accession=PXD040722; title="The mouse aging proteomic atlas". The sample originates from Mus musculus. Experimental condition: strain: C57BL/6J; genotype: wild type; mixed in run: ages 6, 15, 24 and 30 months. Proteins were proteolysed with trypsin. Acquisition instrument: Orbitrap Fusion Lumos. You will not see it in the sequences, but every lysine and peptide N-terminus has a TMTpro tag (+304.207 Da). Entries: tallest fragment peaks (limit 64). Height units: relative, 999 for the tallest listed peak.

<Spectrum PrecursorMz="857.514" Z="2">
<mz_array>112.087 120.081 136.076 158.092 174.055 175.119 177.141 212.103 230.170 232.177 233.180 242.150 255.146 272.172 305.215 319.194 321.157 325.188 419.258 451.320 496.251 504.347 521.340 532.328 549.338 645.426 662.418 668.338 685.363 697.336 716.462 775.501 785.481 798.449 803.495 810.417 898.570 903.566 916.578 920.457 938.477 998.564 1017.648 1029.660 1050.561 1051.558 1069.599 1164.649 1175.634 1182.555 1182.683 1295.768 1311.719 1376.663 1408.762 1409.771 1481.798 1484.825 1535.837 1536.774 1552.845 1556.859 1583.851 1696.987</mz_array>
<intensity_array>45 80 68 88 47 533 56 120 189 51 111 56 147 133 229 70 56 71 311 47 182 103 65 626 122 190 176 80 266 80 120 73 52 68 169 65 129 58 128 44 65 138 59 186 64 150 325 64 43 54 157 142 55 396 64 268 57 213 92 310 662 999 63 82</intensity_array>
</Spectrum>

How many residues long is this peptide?
The peptide has 13 residues.

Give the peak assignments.
112.087 is immonium R-NH3 | 158.092 is y1-NH3+ | 175.119 is y1+ | 305.215 is intact tag | 325.188 is IPN internal | 419.258 is b1+ | 504.347 is a2+ | 645.426 is b3+ | 668.338 is y6-NH3+ | 685.363 is y6+ | 716.462 is b4+ | 775.501 is a5+ | 785.481 is b5-H2O+ | 798.449 is y7+ | 803.495 is b5+ | 898.570 is b6-H2O+ | 916.578 is b6+ | 998.564 is y9+ | 1029.660 is b7+ | 1069.599 is y10+ | 1182.683 is y11+ | 1295.768 is y12+

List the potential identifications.
NLIASLIPNIADR
P(correct): 0.99

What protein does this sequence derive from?
Neutral ceramidase (Asah2, Q9JHE3), residues 612 to 624.

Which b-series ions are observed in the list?
b1, b3, b4, b5, b6 and b7.

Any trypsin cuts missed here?
Missed sites: 0.